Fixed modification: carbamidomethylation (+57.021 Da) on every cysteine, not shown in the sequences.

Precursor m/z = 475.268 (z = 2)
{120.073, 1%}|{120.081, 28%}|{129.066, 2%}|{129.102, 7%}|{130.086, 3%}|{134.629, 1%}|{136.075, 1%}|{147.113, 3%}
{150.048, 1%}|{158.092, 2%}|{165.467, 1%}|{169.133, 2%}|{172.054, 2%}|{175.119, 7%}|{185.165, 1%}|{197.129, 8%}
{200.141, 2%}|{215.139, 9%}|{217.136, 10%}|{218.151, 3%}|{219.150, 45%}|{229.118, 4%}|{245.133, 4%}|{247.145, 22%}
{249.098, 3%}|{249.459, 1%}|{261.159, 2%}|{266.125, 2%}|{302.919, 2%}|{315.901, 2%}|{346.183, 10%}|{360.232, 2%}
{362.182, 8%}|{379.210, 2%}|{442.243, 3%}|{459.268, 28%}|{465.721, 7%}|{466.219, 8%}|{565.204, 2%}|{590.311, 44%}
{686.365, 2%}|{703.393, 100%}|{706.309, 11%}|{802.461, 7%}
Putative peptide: FVIMLGNR
Certainty: secure, 99%
Also possible: nothing close
Modifications: none | Formula: C43H72N12O10S | Bond coverage: 6 of 7 | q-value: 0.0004 | Organism: Trichoplusia ni | Neutral mass: 948.521 Da
Ions assigned:
m/z 120.081: immonium F
m/z 158.092: y1-NH3
m/z 175.119: y1
m/z 217.136: internal IM-CO
m/z 219.150: a2
m/z 245.133: internal IM
m/z 247.145: b2
m/z 346.183: y3
m/z 360.232: b3
m/z 442.243: y4-NH3
m/z 459.268: y4
m/z 590.311: y5
m/z 686.365: y6-NH3
m/z 703.393: y6
m/z 802.461: y7

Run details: Species listed for the study: Spodoptera frugiperda and Trichoplusia ni. Sample conditions: strain: High Five; material: cells; extract: tryptic peptides, high pH reversed-phase prefractionated; method: MaxQuant Andromeda peak list, HCD FTMS. Proteins were digested with trypsin. The software merged each recognised isotope cluster into one peak at charge 1.